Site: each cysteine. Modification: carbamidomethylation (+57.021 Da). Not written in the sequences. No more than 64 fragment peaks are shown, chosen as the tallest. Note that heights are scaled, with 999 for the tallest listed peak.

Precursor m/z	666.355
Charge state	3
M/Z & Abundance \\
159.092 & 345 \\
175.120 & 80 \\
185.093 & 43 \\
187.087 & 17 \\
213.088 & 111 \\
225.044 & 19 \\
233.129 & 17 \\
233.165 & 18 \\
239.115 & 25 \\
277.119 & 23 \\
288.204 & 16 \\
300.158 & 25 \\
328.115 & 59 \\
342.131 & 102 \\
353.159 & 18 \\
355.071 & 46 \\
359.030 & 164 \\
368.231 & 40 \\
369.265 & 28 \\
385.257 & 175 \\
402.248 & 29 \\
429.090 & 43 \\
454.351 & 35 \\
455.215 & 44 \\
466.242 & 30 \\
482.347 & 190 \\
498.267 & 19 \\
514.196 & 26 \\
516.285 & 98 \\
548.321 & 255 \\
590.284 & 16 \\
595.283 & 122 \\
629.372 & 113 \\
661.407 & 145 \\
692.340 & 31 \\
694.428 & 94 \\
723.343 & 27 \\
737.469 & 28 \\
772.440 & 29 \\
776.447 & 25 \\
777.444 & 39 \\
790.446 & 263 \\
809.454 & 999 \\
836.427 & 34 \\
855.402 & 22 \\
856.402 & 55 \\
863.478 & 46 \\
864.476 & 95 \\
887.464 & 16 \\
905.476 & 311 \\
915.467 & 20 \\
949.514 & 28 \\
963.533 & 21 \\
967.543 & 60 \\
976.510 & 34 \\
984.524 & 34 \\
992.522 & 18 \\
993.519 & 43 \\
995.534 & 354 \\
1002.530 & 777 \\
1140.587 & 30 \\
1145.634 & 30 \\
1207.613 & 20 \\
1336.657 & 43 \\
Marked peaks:
175.12 → y1 +R
288.20 → y2 +L
385.26 → y3 +P
548.32 → y4 +Y
661.41 → y5 +L
790.45 → y6 +E
905.48 → y7 +D
1002.53 → y8 +P
369.27 → b3 +RLV
482.35 → b4 +L
694.43 → b6 +PD
809.45 → b7 +D
995.53 → b8 +W
498.27 → b8^2
1207.61 → b10 +PD
1336.66 → b11 +E
368.23 → y3-NH3
772.44 → y6-H2O
887.46 → y7-H2O
984.52 → y8-H2O
233.17 → b4-NH3^2
454.35 → a4
967.54 → a8
185.09 → int(PD-CO)
213.09 → int(PD)
328.12 → int(PDD)
342.13 → int(PDE)
455.22 → int(PDEL)
514.20 → int(PDDW)
159.09 → Imm-W
Ranking:
1. RLVLPDDWPDELYPLR: 0.99
Modified residues: none; Elemental formula: C93H141N23O26; Theoretical neutral mass: 1996.0418 Da; Intensity explained: 77%; Cleavages seen: 12 of 15; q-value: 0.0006; Order taken from the database: R1-V3, P5-D6

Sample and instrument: The sample was prepared from Enterobacter cloacae. Recorded for this sample: strain: ATCC 23355; material: cell lysate; extract: streptavidin enrichment of click-labelled proteins. Proteolysis was carried out with trypsin. Instrument used: Q Exactive Plus. Peaks come from MaxQuant's processed lists, in which most multiply charged fragments are given as 1+.